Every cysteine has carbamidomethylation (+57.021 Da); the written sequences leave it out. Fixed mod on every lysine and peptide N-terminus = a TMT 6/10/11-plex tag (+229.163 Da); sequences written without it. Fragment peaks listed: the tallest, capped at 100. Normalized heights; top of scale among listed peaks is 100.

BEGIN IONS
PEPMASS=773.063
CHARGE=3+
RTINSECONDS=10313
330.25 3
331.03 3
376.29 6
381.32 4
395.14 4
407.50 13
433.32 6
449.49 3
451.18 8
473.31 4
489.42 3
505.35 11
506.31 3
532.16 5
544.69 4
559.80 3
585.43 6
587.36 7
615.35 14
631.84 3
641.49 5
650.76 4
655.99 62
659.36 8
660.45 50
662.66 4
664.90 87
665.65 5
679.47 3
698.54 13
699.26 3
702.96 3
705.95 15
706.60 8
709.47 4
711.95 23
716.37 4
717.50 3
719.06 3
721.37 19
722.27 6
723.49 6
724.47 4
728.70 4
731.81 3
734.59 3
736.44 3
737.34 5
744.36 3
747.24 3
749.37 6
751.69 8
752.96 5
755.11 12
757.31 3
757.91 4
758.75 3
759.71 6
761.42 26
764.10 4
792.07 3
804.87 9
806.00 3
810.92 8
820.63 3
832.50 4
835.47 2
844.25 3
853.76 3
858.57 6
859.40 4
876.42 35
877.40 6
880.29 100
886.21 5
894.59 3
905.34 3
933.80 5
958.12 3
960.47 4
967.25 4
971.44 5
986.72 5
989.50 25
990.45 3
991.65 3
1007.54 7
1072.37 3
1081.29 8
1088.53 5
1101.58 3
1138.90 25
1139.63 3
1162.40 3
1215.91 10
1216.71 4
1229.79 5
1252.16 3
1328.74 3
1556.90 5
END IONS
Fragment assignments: 664.90: b9++ | 655.99: b9-H2O++ | 876.42: y7 | 761.42: y6 | 989.50: y8 | 721.37: b10++ or y12-H2O++ | 615.35: b8++ | 698.54: b4 | 585.43: b3 | 877.40: y7 13C | 1229.79: b8 | 1088.53: y9 | 986.72: b6 | 1556.90: b11 | 1328.74: b9 | 990.45: y8 13C | 1101.58: b7
ID: IELLCQDQVLDPNM[+15.9949]DLR
Posterior probability: 99%
Modifications: oxidation on M14; Formula: C95[13C]4H166N25[15N]O33S2; Monoisotopic mass: 2316.1657 Da; Matched intensity: 36%; Measured neutral mass: 2316.167 Da; Stretches of unproven order: I1-L3, C5-Q6, P12-R17

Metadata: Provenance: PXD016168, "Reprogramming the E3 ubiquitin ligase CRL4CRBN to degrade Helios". Sample source (organism): Homo sapiens. The enzyme used for digestion was trypsin. Instrument: Orbitrap Fusion Lumos (fragmentation by CID). MS2 resolution: low (0.5 m/z tolerance).